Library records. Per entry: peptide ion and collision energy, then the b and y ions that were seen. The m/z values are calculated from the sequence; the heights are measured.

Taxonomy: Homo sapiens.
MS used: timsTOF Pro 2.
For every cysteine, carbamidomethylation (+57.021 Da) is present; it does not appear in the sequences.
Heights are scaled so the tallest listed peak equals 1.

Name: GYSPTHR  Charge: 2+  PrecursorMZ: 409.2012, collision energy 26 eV
221.092=0.257 b(2)
308.124=0.095 b(3)
312.178=0.130 y(2)
413.226=0.362 y(3)
510.278=1.000 y(4)
597.310=0.729 y(5)

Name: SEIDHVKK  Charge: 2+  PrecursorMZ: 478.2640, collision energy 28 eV
275.208=0.330 y(2)
330.166=0.356 b(3)
374.276=0.330 y(3)
511.335=0.292 y(4)
582.252=0.271 b(5)
626.362=1.000 y(5)
681.320=0.324 b(6)
739.446=0.367 y(6)
809.415=0.319 b(7)
868.489=0.250 y(7)

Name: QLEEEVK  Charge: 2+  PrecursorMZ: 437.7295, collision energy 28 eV
246.181=0.654 y(2)
375.224=0.579 y(3)
500.235=0.296 b(4)
504.266=0.604 y(4)
633.309=1.000 y(5)
746.393=0.377 y(6)

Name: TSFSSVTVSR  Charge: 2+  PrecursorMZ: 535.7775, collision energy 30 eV
262.151=0.027 y(2)
336.155=0.025 b(3)
361.219=0.056 y(3)
423.187=0.041 b(4)
462.267=0.274 y(4)
510.219=0.014 b(5)
561.336=0.158 y(5)
609.288=0.010 b(6)
648.367=0.402 y(6)
710.336=0.009 b(7)
735.400=1.000 y(7)
882.468=0.377 y(8)
969.500=0.048 y(9)

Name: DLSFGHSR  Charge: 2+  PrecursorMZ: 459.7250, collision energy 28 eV
229.118=0.360 b(2)
262.151=0.160 y(2)
316.150=0.356 b(3)
399.210=0.182 y(3)
456.231=1.000 y(4)
603.300=0.495 y(5)
690.332=0.742 y(6)

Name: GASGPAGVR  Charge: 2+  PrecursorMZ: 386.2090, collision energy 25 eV
273.119=0.052 b(4)
274.187=0.074 y(2)
331.209=0.286 y(3)
370.172=0.024 b(5)
402.246=0.514 y(4)
498.231=0.033 b(7)
499.299=0.965 y(5)
556.320=0.933 y(6)
643.352=1.000 y(7)
714.389=0.023 y(8)

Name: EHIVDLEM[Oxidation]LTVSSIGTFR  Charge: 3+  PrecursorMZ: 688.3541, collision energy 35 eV
380.193=0.486 b(3)
418.711=0.451 b(7)++
423.235=0.174 y(3)
479.261=0.389 b(4)
480.257=0.632 y(4)
492.229=0.375 b(8)++
593.341=0.444 y(5)
594.288=0.486 b(5)
599.295=0.625 b(10)++
680.373=0.576 y(6)
707.372=0.514 b(6)
735.387=0.354 y(13)++
767.405=0.646 y(7)
836.415=0.611 b(7)
866.473=0.375 y(8)
967.506=0.368 y(17)++
967.521=0.326 y(9)
983.450=1.000 b(8)
1080.605=0.340 y(10)
1096.534=0.292 b(9)
1197.582=0.819 b(10)
1227.640=0.410 y(11)

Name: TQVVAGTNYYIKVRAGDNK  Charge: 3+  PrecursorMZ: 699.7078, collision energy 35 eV
230.114=0.186 b(2)
261.156=0.207 y(2)
329.182=0.449 b(3)
376.183=0.155 y(3)
428.250=0.214 b(4)
433.204=0.403 y(4)
499.287=0.180 b(5)
504.241=0.201 y(5)
657.357=0.139 b(7)
660.342=0.226 y(6)
663.862=0.204 y(11)++
720.883=0.121 y(12)++
759.411=0.118 y(7)
771.400=0.279 b(8)
771.407=0.214 y(13)++
797.441=0.158 b(14)++
799.918=0.814 y(14)++
835.436=0.406 y(15)++
884.971=0.963 y(16)++
887.506=0.263 y(8)
934.463=0.192 b(9)
934.505=1.000 y(17)++
998.534=0.331 y(18)++
1000.590=0.288 y(9)
1163.653=0.266 y(10)
1326.716=0.173 y(11)
1338.705=0.158 b(12)
1440.759=0.096 y(12)

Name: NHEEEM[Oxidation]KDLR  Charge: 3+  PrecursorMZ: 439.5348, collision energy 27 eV
252.109=0.144 b(2)
288.203=1.000 y(2)
339.684=0.076 y(5)++
381.152=0.521 b(3)
403.230=0.875 y(3)
404.205=0.191 y(6)++
468.726=0.234 y(7)++
510.194=0.902 b(4)
515.201=0.289 b(8)++
531.325=0.986 y(4)
533.248=0.193 y(8)++
601.777=0.027 y(9)++
639.237=0.384 b(5)
678.360=0.139 y(5)
786.272=0.142 b(6)
807.403=0.142 y(6)
936.445=0.038 y(7)
1065.488=0.161 y(8)

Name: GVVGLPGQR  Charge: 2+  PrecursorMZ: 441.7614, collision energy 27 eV
256.166=0.145 b(3)
313.187=0.228 b(4)
360.199=0.318 y(3)
457.252=1.000 y(4)
523.324=0.113 b(6)
570.336=0.302 y(5)
627.357=0.614 y(6)
726.426=0.273 y(7)